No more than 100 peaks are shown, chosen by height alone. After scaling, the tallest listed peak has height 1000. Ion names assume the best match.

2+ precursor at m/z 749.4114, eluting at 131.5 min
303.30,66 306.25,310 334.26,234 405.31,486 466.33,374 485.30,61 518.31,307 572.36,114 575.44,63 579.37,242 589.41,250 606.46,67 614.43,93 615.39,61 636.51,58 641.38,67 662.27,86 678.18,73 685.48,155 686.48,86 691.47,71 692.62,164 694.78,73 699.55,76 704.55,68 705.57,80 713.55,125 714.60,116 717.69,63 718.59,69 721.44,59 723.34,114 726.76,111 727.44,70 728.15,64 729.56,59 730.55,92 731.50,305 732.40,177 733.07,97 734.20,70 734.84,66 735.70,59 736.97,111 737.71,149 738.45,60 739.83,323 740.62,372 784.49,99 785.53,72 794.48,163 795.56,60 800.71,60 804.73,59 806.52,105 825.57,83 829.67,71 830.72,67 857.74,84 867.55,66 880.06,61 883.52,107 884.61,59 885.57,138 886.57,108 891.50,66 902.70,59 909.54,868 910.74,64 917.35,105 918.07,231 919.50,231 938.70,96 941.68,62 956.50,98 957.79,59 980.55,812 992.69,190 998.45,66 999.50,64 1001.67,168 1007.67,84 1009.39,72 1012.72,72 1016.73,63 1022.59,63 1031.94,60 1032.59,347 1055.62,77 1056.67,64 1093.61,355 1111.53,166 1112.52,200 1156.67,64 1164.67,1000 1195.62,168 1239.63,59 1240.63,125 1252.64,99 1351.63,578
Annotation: 303.30 is y3 +GVK; 466.33 is y4 +Y; 579.37 is y5 +I; 909.54 is y8 +C(cam)GL; 980.55 is y9 +A; 1093.61 is y10 +L; 1164.67 is y11 +A; 334.26 is b2 +(cam)-YI; 405.31 is b3 +A; 518.31 is b4 +L; 589.41 is b5 +A; 806.52 is b7 +C(cam)G; 919.50 is b8 +L; 1032.59 is b9 +I; 1195.62 is b10 +Y; 1252.64 is b11 +G; 1351.63 is b12 +V; 572.36 is b5-NH3; 306.25 is a2; 721.44 is a6; 740.62 is precursor-H2O^2; 910.74 is y8 iso1
Sequence: (cam)-YIALAC(cam)GLIYGVK
Estimated confidence: likely, 75%

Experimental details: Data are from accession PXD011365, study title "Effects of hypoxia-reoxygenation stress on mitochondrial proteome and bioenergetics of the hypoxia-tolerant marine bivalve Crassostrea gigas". Sampled organism(s): Magallana gigas. Digestion was done with trypsin. Fragmentation mode: CID. Fragment masses are of low resolution, good to about 0.5 m/z.